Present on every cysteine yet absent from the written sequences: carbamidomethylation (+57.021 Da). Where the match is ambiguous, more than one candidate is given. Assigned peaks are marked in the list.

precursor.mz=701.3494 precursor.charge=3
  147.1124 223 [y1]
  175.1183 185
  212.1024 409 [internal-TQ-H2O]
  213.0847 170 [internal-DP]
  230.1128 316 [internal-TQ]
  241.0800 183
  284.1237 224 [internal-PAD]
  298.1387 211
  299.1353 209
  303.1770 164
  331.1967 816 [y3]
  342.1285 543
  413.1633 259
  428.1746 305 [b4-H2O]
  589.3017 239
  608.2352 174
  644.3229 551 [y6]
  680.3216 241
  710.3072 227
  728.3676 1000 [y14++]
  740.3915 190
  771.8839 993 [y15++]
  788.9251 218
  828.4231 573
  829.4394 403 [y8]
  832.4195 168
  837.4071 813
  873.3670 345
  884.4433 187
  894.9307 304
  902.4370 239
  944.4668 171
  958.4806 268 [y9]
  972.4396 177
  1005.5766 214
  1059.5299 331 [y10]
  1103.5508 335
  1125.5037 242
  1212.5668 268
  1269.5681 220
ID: ESTQLSPADLTEGKPTDPSK at M+1, probability 90%
Modifications: none
Elemental formula: C88H145N23O36
Share of listed intensity explained: 45%
Bonds covered: 8 of 19
Protein: RNA cytosine C(5)-methyltransferase NSUN2 (NSUN2, Q08J23)

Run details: Origin (species): Homo sapiens. Sample conditions: strain: NB4; material: cells; medium: RPMI-1640; method: label-free nanoLC-MS/MS, Q Exactive, Top10 HCD. Proteins were cut into peptides with trypsin. Fragmentation was carried out by HCD.